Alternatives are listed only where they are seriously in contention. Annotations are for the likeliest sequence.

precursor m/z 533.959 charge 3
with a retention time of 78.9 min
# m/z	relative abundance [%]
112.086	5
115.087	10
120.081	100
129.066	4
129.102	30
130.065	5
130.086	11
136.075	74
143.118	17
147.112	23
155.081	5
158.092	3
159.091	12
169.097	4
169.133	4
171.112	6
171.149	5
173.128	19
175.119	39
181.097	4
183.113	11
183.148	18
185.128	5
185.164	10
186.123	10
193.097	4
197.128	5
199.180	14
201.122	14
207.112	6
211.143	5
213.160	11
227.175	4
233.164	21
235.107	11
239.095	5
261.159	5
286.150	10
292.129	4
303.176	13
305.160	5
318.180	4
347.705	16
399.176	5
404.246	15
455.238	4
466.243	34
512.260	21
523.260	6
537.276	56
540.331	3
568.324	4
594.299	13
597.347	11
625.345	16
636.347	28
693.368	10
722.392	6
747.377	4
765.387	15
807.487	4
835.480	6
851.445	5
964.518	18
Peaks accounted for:
112.086 → R-NH3 immonium
120.081 → F immonium
136.075 → Y immonium
143.118 → a2
158.092 → y1-NH3
171.112 → b2
175.119 → y1
183.148 → internal-LP-CO
207.112 → internal-AY-CO
211.143 → internal-LP
235.107 → internal-AY
286.150 → y2-NH3
292.129 → internal-YQ
303.176 → y2
318.180 → b3
399.176 → internal-GFH(+57.02)
455.238 → internal-FH(+57.02)L
466.243 → y3
512.260 → b4
537.276 → y4
597.347 → a5
625.345 → b5
636.347 → y5
722.392 → b6
747.377 → y6-H2O
765.387 → y6
807.487 → a7
835.480 → b7
964.518 → b8
Best candidate: LGFH(+57.02)LPLEVAYQR
Confidence: 0.40
Alternative assignments: (+57.02)-LGFHLPLEVAYQR (prob. 0.35)

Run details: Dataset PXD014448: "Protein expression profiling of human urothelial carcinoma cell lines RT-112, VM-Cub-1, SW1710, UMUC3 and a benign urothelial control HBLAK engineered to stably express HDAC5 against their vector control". Species sampled: Homo sapiens. Experimental condition: strain: HBLAK; material: cultured cells; genotype: empty vector control; health: benign urothelial; medium: CnT-Prime epithelial culture medium. Digestion of the proteins employed trypsin. Mass spectrometer: Q Exactive. Fragmentation method: HCD.